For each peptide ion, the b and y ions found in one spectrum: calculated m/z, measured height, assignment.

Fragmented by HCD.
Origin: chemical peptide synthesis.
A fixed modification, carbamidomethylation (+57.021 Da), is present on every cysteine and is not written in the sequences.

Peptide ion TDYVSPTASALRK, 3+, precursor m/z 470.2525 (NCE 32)
147.113:4 [y1]
217.082:50 [b2]
244.171:1 [y4 2+]
287.687:6 [y5 2+]
303.214:4 [y2]
323.206:3 [y6 2+]
373.730:8 [y7 2+]
380.145:15 [b3]
416.298:9 [y3]
422.256:100 [y8 2+]
465.772:78 [y9 2+]
479.214:4 [b4]
487.335:15 [y4]
515.306:12 [y10 2+]
566.246:4 [b5]
574.367:53 [y5]
596.838:11 [y11 2+]
645.404:50 [y6]
654.351:4 [y12 2+]
663.298:1 [b6]
746.452:39 [y7]
843.505:66 [y8]
930.537:62 [y9]
1029.605:6 [y10]

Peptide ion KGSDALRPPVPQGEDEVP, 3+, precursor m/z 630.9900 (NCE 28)
116.071:94 [y1]
215.139:4 [y2]
230.114:2 [b5 2+]
388.183:4 [b4]
511.293:8 [b10 2+]
572.304:4 [b6]
623.849:5 [b12 2+]
652.359:3 [b13 2+]
716.875:6 [y13 2+]
716.881:6 [b14 2+]
728.405:5 [b7]
774.394:20 [b15 2+]
838.916:100 [b16 2+]
888.450:82 [b17 2+]
1021.579:8 [b10]

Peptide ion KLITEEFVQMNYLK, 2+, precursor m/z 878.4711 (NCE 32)
147.113:64 [y1]
242.186:39 [b2]
260.197:44 [y2]
355.270:80 [b3]
423.260:31 [y3]
537.303:45 [y4]
585.361:27 [b5]
668.344:62 [y5]
714.403:25 [b6]
748.876:31 [b12 2+]
796.402:64 [y6]
861.472:51 [b7]
895.471:39 [y7]
960.540:48 [b8]
1042.539:62 [y8]
1088.599:39 [b9]
1219.639:19 [b10]
1300.624:60 [y10]
1333.682:27 [b11]
1401.672:100 [y11]
1496.745:21 [b12]
1514.756:75 [y12]

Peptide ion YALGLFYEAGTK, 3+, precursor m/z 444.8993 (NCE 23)
147.113:9 [y1]
334.666:44 [y6 2+]
376.219:66 [y4]
405.213:86 [b4]
408.200:11 [y7 2+]
505.262:68 [y5]
518.297:98 [b5]
665.366:100 [b6]
668.325:48 [y6]
828.429:23 [b7]
957.472:21 [b8]

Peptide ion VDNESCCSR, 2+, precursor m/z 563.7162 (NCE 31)
175.119:16 [y1]
215.103:24 [b2]
262.151:9 [y2]
329.146:16 [b3]
422.182:24 [y3]
582.212:35 [y4]
669.244:100 [y5]
798.287:35 [y6]
912.330:68 [y7]
1027.357:56 [y8]

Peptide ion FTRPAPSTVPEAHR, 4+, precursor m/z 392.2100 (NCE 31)
156.593:3 [y2 2+]
175.119:17 [y1]
192.111:3 [y3 2+]
203.116:2 [b3 2+]
249.123:3 [b2]
251.642:2 [b4 2+]
287.161:6 [b5 2+]
305.159:58 [y5 2+]
312.178:7 [y2]
331.842:3 [y9 3+]
335.687:3 [b6 2+]
354.693:3 [y6 2+]
383.215:35 [y3]
405.217:13 [y7 2+]
405.224:13 [b3]
429.727:1 [b8 2+]
448.733:1 [y8 2+]
497.259:1 [y9 2+]
502.277:3 [b4]
512.258:27 [y4]
573.314:47 [b5]
592.309:8 [b11 2+]
609.310:100 [y5]
670.367:1 [b6]
708.379:4 [y6]
757.399:4 [b7]
809.426:3 [y7]
858.447:5 [b8]
896.458:3 [y8]

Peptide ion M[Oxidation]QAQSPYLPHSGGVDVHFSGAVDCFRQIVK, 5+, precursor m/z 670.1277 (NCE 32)
147.113:82 [y1]
244.166:6 [y4 2+]
246.181:27 [y2]
276.101:100 [b2]
347.138:68 [b3]
475.197:10 [b4]
475.766:25 [y7 2+]
555.284:51 [y14 3+]
562.229:20 [b5]
582.813:9 [y9 2+]
585.274:5 [b10 2+]
588.307:63 [y15 3+]
618.332:9 [y10 2+]
626.649:5 [y16 3+]
646.843:15 [y11 2+]
685.651:7 [b19 3+]
690.359:66 [y12 2+]
726.697:32 [y20 3+]
735.346:5 [b14 2+]
763.893:83 [y13 2+]
772.383:28 [y21 3+]
804.734:50 [y22 3+]
822.345:7 [b7]
832.422:26 [y14 2+]
842.429:9 [y23 3+]
881.956:13 [y15 2+]
929.134:14 [y25 3+]
939.470:9 [y16 2+]
950.524:15 [y7]
1017.515:10 [y18 2+]
1024.510:9 [y28 3+]
1046.026:8 [y19 2+]
1065.551:11 [y8]
1089.542:24 [y20 2+]
1164.619:9 [y9]
1206.598:21 [y22 2+]
1379.710:12 [y12]
1526.778:7 [y13]

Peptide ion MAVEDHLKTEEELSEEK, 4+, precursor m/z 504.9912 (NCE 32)
147.113:52 [y1]
203.085:26 [b2]
203.103:4 [y3 2+]
276.155:46 [y2]
405.198:5 [y3]
432.203:5 [y7 2+]
491.247:8 [y12 3+]
492.230:100 [y4]
547.248:5 [y9 2+]
572.604:14 [y14 3+]
605.314:58 [y5]
605.627:36 [y15 3+]
629.306:50 [y16 3+]
642.300:4 [b11 2+]
706.822:5 [b12 2+]
734.357:28 [y6]
736.367:27 [y12 2+]
793.881:16 [y13 2+]
858.402:65 [y14 2+]
863.399:21 [y7]
1093.490:23 [y9]
1221.584:13 [y10]

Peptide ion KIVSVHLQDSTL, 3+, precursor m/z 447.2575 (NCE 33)
132.102:100 [y1]
233.150:14 [y2]
242.186:9 [b2]
332.711:14 [b6 2+]
341.255:6 [b3]
389.253:7 [b7 2+]
407.209:2 [y7 2+]
428.287:2 [b4]
453.282:17 [b8 2+]
510.795:32 [b9 2+]
527.355:7 [b5]
554.311:8 [b10 2+]
563.267:3 [y5]
604.835:1 [b11 2+]
664.414:10 [b6]
777.498:7 [b7]
1020.584:1 [b9]
1107.616:1 [b10]